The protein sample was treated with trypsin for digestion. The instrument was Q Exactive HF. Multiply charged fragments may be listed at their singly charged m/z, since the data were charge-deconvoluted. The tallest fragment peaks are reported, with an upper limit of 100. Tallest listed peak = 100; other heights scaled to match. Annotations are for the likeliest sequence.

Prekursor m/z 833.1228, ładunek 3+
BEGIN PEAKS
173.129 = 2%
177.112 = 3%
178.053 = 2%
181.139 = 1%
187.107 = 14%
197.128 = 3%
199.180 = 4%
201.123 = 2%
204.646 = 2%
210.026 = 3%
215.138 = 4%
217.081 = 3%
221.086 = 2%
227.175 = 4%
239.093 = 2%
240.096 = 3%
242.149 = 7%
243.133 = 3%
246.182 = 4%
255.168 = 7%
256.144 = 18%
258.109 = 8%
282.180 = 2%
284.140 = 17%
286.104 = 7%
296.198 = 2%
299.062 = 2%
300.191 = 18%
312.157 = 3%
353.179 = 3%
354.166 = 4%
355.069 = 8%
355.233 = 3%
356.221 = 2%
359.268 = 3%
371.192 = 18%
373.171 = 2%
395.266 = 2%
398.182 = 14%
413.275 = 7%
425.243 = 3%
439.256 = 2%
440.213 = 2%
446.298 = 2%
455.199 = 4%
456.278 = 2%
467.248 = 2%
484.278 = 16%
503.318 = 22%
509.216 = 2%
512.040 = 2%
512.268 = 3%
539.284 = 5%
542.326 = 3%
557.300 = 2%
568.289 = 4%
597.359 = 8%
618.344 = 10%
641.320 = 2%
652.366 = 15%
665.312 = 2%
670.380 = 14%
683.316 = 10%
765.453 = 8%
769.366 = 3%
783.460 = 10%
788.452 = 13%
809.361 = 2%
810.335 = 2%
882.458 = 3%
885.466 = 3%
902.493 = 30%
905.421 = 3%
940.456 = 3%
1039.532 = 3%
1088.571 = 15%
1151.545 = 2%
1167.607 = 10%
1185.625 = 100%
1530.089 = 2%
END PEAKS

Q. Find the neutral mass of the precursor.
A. From (m/z − 1.00728) × 3 we get 2496.347 Da.

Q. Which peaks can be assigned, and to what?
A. y2 at 246.182, y3 at 359.268, y4 at 446.298, y5 at 503.318, y6 at 618.344, y8 at 788.452, y9 at 902.493, y10 at 1088.571, y11 at 1185.625, b2 at 187.107, b3 at 300.191, b4 at 413.275, b6 at 670.380, b7 at 783.460, y4-NH3 2+ at 215.138, y9-NH3 at 885.466, y11-H2O at 1167.607, b3-H2O at 282.180, b4-H2O at 395.266, b6-H2O at 652.366, b7-H2O at 765.453, internal SI-CO at 173.129, internal II-CO at 199.180, internal SI at 201.123, internal TD at 217.081, internal II at 227.175, internal QE-H2O at 240.096, internal IQ at 242.149, internal EI at 243.133, internal PW-CO at 256.144, internal QE at 258.109, internal PW at 284.140, internal IQE-H2O at 353.179, internal IIQ at 355.233, internal IQE at 371.192, internal LDGS at 373.171, internal PWN at 398.182, internal IIQE at 484.278, internal PWNGL at 568.289, internal PWNGLD at 683.316

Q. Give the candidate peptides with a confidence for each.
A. SVIIQEILTDSIPWNGLDGSLVK (confidence 99%)